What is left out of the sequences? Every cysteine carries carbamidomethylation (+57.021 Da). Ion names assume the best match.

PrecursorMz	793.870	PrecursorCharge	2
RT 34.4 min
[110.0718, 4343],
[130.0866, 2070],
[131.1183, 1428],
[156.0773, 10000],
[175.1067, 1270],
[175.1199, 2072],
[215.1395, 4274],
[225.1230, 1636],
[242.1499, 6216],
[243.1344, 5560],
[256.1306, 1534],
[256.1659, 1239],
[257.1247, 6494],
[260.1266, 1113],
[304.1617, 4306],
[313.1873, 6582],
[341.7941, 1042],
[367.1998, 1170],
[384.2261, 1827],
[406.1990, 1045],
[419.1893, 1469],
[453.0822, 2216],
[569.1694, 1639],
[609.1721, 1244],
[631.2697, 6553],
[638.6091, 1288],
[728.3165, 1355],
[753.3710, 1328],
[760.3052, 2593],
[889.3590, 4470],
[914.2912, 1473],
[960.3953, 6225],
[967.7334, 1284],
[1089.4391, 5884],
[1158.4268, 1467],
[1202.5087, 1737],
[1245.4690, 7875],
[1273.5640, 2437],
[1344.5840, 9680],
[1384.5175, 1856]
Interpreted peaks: y(1) at 175.1199, y(2) at 304.1617, y(3) at 419.1893, y(5) at 631.2697, y(6) at 760.3052, y(7) at 889.3590, y(8) at 960.3953, y(9) at 1089.4391, y(10) at 1202.5087, y(11) at 1273.5640, y(12) at 1344.5840, b(2) at 242.1499, b(3) at 313.1873, b(4) at 384.2261, y(13)-NH3²⁺ at 728.3165, b(2)-NH3 at 225.1230, b(4)-NH3 at 367.1998, internal LE-CO at 215.1395, internal LE at 243.1344, internal AAL at 256.1659
Best candidate: LQAALEAEEPDDER as its M+1 isotope
How sure: strong
Formula: C65H104N18O28
Share of listed intensity explained: 60%
Bond coverage: 11 of 13
Taxon: Homo sapiens

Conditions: The sample comes from Homo sapiens. Digestion protease: trypsin. Method used for fragmentation: HCD.